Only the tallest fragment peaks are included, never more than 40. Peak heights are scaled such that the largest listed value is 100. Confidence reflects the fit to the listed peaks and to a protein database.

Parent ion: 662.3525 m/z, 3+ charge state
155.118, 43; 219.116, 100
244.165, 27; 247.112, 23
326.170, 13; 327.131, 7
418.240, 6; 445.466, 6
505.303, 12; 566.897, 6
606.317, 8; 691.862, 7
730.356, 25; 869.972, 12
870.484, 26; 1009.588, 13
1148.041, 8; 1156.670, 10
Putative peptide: M[Oxidation]VPDNKQFPEVLVDLPK [0.90]
PTMs: oxidation on M1
Elemental formula: C90H145N21O27S
Precursor mass error: +0.9 ppm
Backbone bonds with an ion: 4 of 16
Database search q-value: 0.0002
Source protein: Uncharacterized isomerase YfhB (yfhB, O31570)
Position in protein: 177-193
Order not shown by the fragments: M1-V2, P3-Q7, P9-L15, P16-K17
Peak identities:
155.118, 43 ?; 219.116, 100 a2
244.165, 27 y2; 247.112, 23 b2
326.170, 13 PEV internal; 327.131, 7 PDN internal
418.240, 6 ?; 445.466, 6 ?
505.303, 12 y9²⁺; 566.897, 6 ?
606.317, 8 ?; 691.862, 7 ?
730.356, 25 PDNKQF internal; 869.972, 12 y15²⁺
870.484, 26 ?; 1009.588, 13 y9
1148.041, 8 ?; 1156.670, 10 y10

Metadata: The study's record names Escherichia coli and Bacillus subtilis subsp. subtilis 6051-HGW. Digestion enzyme: trypsin. MS instrument: Q Exactive Plus | fragmentation: HCD.